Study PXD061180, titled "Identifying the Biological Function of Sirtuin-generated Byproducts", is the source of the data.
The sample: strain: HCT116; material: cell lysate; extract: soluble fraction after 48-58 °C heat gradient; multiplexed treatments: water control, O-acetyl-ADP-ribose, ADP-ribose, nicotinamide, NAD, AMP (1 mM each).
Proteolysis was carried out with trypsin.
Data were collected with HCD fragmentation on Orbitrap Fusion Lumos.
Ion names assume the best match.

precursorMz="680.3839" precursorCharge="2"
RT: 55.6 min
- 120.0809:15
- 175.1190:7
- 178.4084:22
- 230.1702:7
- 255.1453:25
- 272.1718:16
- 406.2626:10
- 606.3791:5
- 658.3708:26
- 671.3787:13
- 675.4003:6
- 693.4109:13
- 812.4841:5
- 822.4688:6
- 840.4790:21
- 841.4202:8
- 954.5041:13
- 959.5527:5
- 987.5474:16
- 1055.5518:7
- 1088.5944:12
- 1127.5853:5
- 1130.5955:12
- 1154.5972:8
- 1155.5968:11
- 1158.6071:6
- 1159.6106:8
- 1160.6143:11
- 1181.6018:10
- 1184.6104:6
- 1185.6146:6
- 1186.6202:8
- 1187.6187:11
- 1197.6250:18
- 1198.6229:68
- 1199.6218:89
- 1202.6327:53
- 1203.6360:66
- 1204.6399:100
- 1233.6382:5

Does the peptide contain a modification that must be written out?
Yes, the peptide bears a TMTpro tag on the N-terminus.

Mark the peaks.
imm. F at 120.0809; y1 at 175.1190; y2-NH3 at 255.1453; y2 at 272.1718; b1 at 406.2626; b3 at 606.3791; p-H2O^2 at 671.3787; b4-H2O at 675.4003; b4 at 693.4109; a5 at 812.4841; b5-H2O at 822.4688; b5 at 840.4790; y7 at 841.4202; y8 at 954.5041; a6 at 959.5527; b6 at 987.5474; b7 at 1088.5944

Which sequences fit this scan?
[TMTpro]-TLSSFFTPR
How sure: 0.99
Alternative assignments: none

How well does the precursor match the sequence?
Error +1.0 ppm vs. calculated m/z 680.3832.

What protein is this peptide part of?
DNA ligase 1 (LIG1, P18858), residues 227 to 235.

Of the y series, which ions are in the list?
y1, y2, y7 and y8.